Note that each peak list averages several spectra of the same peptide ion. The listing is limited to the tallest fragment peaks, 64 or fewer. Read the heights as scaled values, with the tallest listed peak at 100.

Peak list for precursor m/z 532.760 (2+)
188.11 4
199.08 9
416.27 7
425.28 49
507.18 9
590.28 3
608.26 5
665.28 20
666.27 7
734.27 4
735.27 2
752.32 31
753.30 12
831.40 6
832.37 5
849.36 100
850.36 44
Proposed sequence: SQPSGTAGFGR - confident, 99%
Theoretical neutral mass: 1063.5047 Da
Residues the ladder does not order: S1-Q2, A7-R11
Matched peaks: 849.36 = y9; 425.28 = y9++; 850.36 = y9 isotope; 752.32 = y8; 665.28 = y7; 753.30 = y8 isotope; 507.18 = y5; 199.08 = b2-NH3; 416.27 = y9-H2O++; 666.27 = y7 isotope; 831.40 = y9-H2O; 608.26 = y6; 734.27 = y8-H2O; 188.11 = a2; 590.28 = y6-H2O

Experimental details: Species: Zea mays. The method of fragmentation was HCD. Expect fragment mass errors of up to 0.5 m/z.